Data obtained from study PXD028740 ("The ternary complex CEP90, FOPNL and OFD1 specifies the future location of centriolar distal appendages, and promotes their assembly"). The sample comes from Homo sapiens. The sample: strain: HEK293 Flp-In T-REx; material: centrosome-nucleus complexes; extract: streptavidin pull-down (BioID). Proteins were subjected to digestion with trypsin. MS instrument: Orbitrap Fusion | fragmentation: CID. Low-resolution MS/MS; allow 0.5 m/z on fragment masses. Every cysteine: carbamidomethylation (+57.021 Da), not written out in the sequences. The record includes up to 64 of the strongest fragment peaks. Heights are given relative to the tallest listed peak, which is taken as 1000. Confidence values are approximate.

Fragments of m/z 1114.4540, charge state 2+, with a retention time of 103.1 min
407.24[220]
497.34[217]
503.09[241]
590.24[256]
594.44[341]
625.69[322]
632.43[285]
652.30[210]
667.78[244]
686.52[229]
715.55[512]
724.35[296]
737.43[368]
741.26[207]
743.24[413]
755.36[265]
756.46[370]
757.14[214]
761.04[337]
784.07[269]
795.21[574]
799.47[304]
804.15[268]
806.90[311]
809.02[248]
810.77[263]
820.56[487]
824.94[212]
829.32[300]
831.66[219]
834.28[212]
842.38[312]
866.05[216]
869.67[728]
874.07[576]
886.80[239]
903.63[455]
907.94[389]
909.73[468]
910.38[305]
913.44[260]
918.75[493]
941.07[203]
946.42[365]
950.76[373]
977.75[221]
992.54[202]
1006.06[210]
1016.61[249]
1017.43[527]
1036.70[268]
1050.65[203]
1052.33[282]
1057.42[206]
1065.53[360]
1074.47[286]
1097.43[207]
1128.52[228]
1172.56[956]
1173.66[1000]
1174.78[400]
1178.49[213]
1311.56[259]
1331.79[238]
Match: EEEDEM(+15.99)YNPEFFYENVK (strong, 90%)
Modifications: oxidation on M6; Mass error: -0.2 ppm; Intensity explained: 12%; Bonds covered: 6 of 16; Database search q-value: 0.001; Taxon: Homo sapiens; Precursor neutral mass: 2226.893 Da; Stretches of unproven order: E1-D4, M6-N8, P9-E10, Y13-K17
Assigned peaks:
652.30	y5
799.47	y6
946.42	y7
1172.56	y9
503.09	b4
632.43	b5
1057.42	y8-H2O